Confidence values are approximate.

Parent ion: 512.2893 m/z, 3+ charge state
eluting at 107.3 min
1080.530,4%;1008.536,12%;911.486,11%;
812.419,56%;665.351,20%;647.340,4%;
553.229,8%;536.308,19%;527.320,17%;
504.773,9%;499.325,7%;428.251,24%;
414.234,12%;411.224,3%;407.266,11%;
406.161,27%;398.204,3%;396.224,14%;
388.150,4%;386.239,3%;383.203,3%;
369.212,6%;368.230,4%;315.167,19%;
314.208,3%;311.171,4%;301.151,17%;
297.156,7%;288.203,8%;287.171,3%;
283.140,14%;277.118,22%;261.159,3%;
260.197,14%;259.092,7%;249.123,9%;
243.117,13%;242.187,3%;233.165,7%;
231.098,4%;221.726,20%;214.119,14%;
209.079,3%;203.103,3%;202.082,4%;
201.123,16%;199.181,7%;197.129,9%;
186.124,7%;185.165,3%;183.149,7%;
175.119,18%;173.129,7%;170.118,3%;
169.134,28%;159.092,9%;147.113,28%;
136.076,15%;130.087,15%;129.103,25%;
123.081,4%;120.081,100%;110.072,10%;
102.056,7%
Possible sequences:
1) VNSLLPVFEEFLK (confidence 0.99)
Mods: none | Monoisotopic mass: 1533.8443 Da | Precursor error: +1.2 ppm | Cleavages seen: 11 of 12 | Species: Homo sapiens
Peak annotations:
1080.530,4% = none;1008.536,12% = y8;911.486,11% = y7;
812.419,56% = y6;665.351,20% = y5;647.340,4% = y5-H2O;
553.229,8% = int(FEEF);536.308,19% = y4;527.320,17% = b5;
504.773,9% = y8 2+;499.325,7% = a5;428.251,24% = int(NSLL);
414.234,12% = b4;411.224,3% = none;407.266,11% = y3;
406.161,27% = int(FEE);398.204,3% = y6-NH3 2+;396.224,14% = b4-H2O;
388.150,4% = int(FEE-H2O);386.239,3% = a4;383.203,3% = none;
369.212,6% = none;368.230,4% = none;315.167,19% = int(NSL);
314.208,3% = int(SLL);311.171,4% = none;301.151,17% = b3;
297.156,7% = int(NSL-H2O);288.203,8% = none;287.171,3% = none;
283.140,14% = b3-H2O;277.118,22% = int(FE);261.159,3% = int(FL);
260.197,14% = y2;259.092,7% = int(EE);249.123,9% = int(FE-CO);
243.117,13% = none;242.187,3% = y2-H2O;233.165,7% = int(FL-CO);
231.098,4% = int(EE-CO);221.726,20% = none;214.119,14% = b2;
209.079,3% = none;203.103,3% = none;202.082,4% = int(NS);
201.123,16% = int(SL);199.181,7% = none;197.129,9% = int(PV);
186.124,7% = a2;185.165,3% = none;183.149,7% = none;
175.119,18% = none;173.129,7% = int(SL-CO);170.118,3% = none;
169.134,28% = int(PV-CO);159.092,9% = none;147.113,28% = y1;
136.076,15% = none;130.087,15% = y1-NH3;129.103,25% = y1-H2O;
123.081,4% = none;120.081,100% = imm(F);110.072,10% = none;
102.056,7% = imm(E)

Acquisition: Organism: Homo sapiens. Sample conditions: material: bladder tissue; method: LC-MS/MS, Q Exactive HF. The technique used to fragment the peptides was HCD.